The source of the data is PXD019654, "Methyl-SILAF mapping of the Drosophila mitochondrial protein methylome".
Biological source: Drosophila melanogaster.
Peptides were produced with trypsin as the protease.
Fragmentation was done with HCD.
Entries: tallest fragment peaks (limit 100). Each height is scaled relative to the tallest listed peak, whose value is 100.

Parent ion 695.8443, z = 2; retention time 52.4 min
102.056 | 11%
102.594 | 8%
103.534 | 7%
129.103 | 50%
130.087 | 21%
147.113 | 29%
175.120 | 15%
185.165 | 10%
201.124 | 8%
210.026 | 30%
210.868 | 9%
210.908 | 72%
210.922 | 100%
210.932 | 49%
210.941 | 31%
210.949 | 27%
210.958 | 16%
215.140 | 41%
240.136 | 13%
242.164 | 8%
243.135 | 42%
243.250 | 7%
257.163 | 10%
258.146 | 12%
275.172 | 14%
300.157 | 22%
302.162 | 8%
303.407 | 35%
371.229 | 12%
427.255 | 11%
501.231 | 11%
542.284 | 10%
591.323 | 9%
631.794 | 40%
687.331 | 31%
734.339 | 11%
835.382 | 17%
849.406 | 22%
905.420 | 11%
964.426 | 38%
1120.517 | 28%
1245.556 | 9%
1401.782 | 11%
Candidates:
1) RNRDEEAELMK - 0.99
Calculated monoisotopic mass: 1389.6671 Da
Intensity explained: 27%
Backbone bonds with an ion: 5 of 10
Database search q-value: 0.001
From protein: NADH dehydrogenase [ubiquinone] 1 alpha subcomplex subunit 13 (ND-B16.6, Q9W402)
Organism: Drosophila melanogaster
Residues whose order the peaks leave open: R1-N2, A7-M10
Fragment assignments: 129.103: y1-18, 964.426: y8, 687.331: parent-17(2+), 147.113: y1, 1120.517: y9, 849.406: y7, 130.087: y1-17, 102.056: imm(E), 427.255: b3, 542.284: b4, 591.323: y5